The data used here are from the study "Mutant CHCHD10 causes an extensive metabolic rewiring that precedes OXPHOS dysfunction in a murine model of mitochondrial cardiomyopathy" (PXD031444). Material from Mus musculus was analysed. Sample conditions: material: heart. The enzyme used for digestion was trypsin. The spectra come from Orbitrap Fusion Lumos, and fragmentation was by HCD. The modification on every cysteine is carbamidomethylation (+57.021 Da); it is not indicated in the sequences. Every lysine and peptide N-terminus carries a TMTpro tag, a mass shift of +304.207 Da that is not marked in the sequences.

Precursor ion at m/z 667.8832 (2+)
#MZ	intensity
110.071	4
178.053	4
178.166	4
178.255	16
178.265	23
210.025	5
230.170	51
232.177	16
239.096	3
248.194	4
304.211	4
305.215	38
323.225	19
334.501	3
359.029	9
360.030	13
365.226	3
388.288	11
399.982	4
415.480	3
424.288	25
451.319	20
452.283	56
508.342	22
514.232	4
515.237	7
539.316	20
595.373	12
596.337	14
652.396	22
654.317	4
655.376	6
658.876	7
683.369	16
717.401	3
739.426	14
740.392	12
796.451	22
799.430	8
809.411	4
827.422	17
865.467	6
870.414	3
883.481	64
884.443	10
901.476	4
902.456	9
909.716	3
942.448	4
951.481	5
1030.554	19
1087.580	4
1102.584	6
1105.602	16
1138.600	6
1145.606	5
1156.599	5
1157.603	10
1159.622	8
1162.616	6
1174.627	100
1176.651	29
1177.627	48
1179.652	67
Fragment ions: 451.319 -> y1 +K; 508.342 -> y2 +G; 595.373 -> y3 +S; 652.396 -> y4 +G; 739.426 -> y5 +S; 796.451 -> y6 +G; 883.481 -> y7 +S; 452.283 -> b1 +F; 539.316 -> b2 +S; 596.337 -> b3 +G; 683.369 -> b4 +S; 740.392 -> b5 +G; 827.422 -> b6 +S; 884.443 -> b7 +G; 865.467 -> y7-H2O; 809.411 -> b6-H2O; 424.288 -> a1; 655.376 -> a4; 799.430 -> a6; 658.876 -> p-H2O^2+; 305.215 -> cleaved tag
Peptide: FSGSGSGK [firm]
Monoisotopic mass: 1333.7487 Da
Error: +2.3 ppm
Share of listed intensity explained: 42%
Bonds covered: 7 of 7
Observed mass: 1333.752 Da